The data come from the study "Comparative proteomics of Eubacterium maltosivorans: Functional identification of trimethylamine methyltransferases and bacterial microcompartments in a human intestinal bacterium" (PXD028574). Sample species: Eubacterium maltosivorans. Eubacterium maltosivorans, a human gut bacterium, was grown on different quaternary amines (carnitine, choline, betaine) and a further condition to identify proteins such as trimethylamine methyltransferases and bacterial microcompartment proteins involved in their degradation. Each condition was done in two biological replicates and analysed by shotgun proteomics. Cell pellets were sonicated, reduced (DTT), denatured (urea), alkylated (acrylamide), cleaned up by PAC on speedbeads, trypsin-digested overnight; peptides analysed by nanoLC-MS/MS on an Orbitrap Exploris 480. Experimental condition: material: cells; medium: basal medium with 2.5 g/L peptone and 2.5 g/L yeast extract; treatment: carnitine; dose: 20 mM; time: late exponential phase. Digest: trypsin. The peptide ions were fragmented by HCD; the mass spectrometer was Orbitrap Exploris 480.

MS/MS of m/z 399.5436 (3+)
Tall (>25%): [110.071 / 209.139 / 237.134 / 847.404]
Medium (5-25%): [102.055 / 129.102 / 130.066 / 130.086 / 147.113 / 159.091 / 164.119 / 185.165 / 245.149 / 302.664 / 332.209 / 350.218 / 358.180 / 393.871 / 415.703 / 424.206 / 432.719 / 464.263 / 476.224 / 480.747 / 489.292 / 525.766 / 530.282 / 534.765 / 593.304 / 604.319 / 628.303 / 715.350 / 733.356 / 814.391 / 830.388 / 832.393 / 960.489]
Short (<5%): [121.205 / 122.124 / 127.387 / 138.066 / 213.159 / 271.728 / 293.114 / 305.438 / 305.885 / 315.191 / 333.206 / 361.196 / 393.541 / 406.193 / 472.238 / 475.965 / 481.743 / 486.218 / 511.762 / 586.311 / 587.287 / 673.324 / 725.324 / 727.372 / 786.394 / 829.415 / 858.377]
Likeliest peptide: HVLNEDRWK (high, 99%)
Modified residues: none | Molecular formula: C53H81N17O15 | Calculated monoisotopic mass: 1195.6098 Da | Error: -0.7 ppm | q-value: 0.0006 | Organism: Eubacterium maltosivorans | Residues the ladder does not order: none
What each peak is:
  110.071 Imm-H
  209.139 a2
  237.134 b2
  847.404 y6
  604.319 y4
  480.747 y7++
  332.209 b3-H2O
  432.719 b7++
  302.664 y4++
  129.102 y1-H2O
  733.356 y5
  102.055 Imm-E
  350.218 b3
  130.086 y1-NH3
  464.263 b4
  245.149 y3++
  530.282 y8++
  185.165 int(VL-CO)
  424.206 y6++
  147.113 y1
  393.871 prec-NH3+++
  715.350 y5-H2O
  489.292 y3
  159.091 Imm-W
  593.304 b5
  960.489 y7
  358.180 y5-H2O++
  587.287 y4-NH3
  213.159 int(VL)
  393.541 prec-H2O+++
  586.311 y4-H2O
  472.238 y7-NH3++